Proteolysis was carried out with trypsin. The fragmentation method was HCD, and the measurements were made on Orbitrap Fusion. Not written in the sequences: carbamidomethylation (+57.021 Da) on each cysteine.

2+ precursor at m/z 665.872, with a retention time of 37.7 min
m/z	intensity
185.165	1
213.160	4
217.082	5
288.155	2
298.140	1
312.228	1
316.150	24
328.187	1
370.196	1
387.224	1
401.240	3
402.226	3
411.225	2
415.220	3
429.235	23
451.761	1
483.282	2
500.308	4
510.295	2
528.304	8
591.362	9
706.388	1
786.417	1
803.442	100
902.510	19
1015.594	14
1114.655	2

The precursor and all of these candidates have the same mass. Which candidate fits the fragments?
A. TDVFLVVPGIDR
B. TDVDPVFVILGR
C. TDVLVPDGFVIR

Candidate C, TDVLVPDGFVIR.

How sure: confident
Fragment annotation: y7 (803.442), b3 (316.150), b4 (429.235), y8 (902.510), y9 (1015.594), y5 (591.362), b5 (528.304), b2 (217.082), internal VL (213.160), a5 (500.308), a4 (401.240), y7²⁺ (402.226), b4-H2O (411.225), b5-H2O (510.295), y10 (1114.655), a3 (288.155), internal DVL (328.187), internal VL-CO (185.165), y8²⁺ (451.761), internal VLV (312.228), y7-NH3 (786.417), y6 (706.388), b3-H2O (298.140)